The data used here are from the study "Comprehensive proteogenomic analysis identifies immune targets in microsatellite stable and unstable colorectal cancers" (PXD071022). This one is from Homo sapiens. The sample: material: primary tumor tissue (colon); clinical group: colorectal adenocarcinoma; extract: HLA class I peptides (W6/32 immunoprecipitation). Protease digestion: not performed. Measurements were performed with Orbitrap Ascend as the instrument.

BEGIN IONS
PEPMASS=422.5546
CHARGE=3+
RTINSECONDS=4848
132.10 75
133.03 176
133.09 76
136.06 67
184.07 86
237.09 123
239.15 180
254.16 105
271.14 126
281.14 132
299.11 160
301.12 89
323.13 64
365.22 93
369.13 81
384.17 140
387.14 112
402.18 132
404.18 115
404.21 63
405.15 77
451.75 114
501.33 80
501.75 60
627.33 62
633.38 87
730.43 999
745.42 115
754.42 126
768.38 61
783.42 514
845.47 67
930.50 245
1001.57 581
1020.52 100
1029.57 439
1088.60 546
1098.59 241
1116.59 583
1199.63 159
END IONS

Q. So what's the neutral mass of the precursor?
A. Result 1264.642 Da; calc: (m/z − 1.00728) × 3.

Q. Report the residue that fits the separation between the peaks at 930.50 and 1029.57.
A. gap=99.07; residue=valine (V); residue mass=99.07

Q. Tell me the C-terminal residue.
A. Methionine, symbol M.

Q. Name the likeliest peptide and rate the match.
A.
* RPPFERFVSM (confidence 0.99)

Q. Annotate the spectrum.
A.
- y2, 237.09
- y6, 768.38
- b2, 254.16
- b5, 627.33
- b6, 783.42
- b7, 930.50
- b8, 1029.57
- b9, 1116.59
- b9-H2O, 1098.59
- a8, 1001.57
- a9, 1088.60

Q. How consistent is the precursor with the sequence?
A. Referenced to the computed m/z of 422.5535, the error is +2.6 ppm.

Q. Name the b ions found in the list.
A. b2, b5, b6, b7, b8 and b9.

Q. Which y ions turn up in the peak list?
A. y2 and y6.

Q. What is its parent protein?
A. Cytohesin-4 (CYTH4, Q9UIA0), residues 207 to 216.